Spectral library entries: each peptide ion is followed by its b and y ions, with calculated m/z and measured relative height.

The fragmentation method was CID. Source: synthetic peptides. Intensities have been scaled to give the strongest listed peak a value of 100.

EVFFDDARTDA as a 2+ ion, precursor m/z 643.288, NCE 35
205.0819 3 y2
229.1183 12 b2
267.1375 6 y5^2
306.1296 10 y3
324.6510 6 y6^2
376.1867 13 b3
455.6987 19 y8^2
462.2307 33 y4
490.7273 4 b8^2
523.2551 9 b4
529.2329 72 y9^2
533.2678 38 y5
541.2511 10 b9^2
578.7671 7 y10^2
598.7646 60 b10^2
648.2947 24 y6
753.3090 7 b6
763.3217 100 y7
824.3461 7 b7
910.3901 72 y8
980.4472 16 b8
1057.4585 62 y9
1081.4949 7 b9

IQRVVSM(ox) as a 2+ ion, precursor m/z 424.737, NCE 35
166.0532 100 y1
242.1499 13 b2
249.1634 2 b4^2
253.0853 55 y2
342.2136 3 b6^2
352.1537 11 y3
368.1945 5 y6^2
398.2510 10 b3
451.2221 5 y4
497.3195 41 b4
596.3879 76 b5
607.3232 44 y5
683.4199 24 b6
735.3818 10 y6

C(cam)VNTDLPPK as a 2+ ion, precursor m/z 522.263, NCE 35
227.6548 4 y4^2
244.1656 10 y2
260.1064 27 b2
341.2183 96 y3
374.1493 10 b3
442.2478 4 y8^2
454.3024 54 y4
475.1969 8 b4
569.3293 10 y5
590.2239 31 b5
670.3770 15 y6
703.3079 48 b6
784.4199 100 y7
800.3607 10 b7
897.4135 6 b8

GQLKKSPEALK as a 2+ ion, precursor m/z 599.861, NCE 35
186.0873 20 b2
260.1969 9 y2
299.1714 22 b3
331.2340 19 y3
370.2267 2 b7^2
427.2664 4 b4
434.7480 5 b8^2
450.7793 15 y8^2
460.2766 3 y4
470.2665 13 b9^2
507.3213 54 y9^2
526.8086 53 b10^2
555.3613 23 b5
557.3293 28 y5
571.3506 2 y10^2
642.3933 14 b6
644.3614 69 y6
739.4461 2 b7
772.4564 100 y7
868.4887 30 b8
900.5513 42 y8
939.5258 16 b9
1013.6354 19 y9
1052.6099 29 b10